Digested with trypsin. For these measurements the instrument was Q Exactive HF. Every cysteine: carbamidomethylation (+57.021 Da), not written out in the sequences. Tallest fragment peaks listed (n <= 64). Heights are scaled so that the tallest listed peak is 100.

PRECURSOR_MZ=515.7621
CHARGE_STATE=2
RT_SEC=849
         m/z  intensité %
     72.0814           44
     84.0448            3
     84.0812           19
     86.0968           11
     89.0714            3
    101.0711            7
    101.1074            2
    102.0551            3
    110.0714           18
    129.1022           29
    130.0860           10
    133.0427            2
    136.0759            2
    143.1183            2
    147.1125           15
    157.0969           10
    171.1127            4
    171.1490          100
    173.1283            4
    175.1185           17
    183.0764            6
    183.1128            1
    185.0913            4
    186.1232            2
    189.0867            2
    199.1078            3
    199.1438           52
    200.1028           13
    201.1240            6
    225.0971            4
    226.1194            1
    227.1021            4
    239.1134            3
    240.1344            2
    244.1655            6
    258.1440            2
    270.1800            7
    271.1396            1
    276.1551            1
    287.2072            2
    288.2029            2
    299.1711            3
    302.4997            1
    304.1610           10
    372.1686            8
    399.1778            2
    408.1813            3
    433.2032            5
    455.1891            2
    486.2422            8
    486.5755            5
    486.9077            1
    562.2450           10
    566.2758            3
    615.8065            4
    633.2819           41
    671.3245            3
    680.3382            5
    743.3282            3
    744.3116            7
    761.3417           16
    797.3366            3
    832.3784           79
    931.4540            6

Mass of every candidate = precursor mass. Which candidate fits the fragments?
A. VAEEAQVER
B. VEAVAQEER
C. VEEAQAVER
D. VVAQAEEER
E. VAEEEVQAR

VVAQAEEER, choice D.

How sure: secure
Assignments:
175.1185	y1
304.1610	y2
433.2032	y3
562.2450	y4
633.2819	y5
761.3417	y6
832.3784	y7
931.4540	y8
199.1438	b2
270.1800	b3
743.3282	y6-H2O
744.3116	y6-NH3
372.1686	y6-H2O++
408.1813	y7-NH3++
171.1490	a2
143.1183	internal VA-CO
171.1127	internal VA
200.1028	internal AQ
271.1396	internal AQA
299.1711	internal VAQ
72.0814	Imm-V
84.0448	Imm-E-H2O
101.0711	Imm-Q
102.0551	Imm-E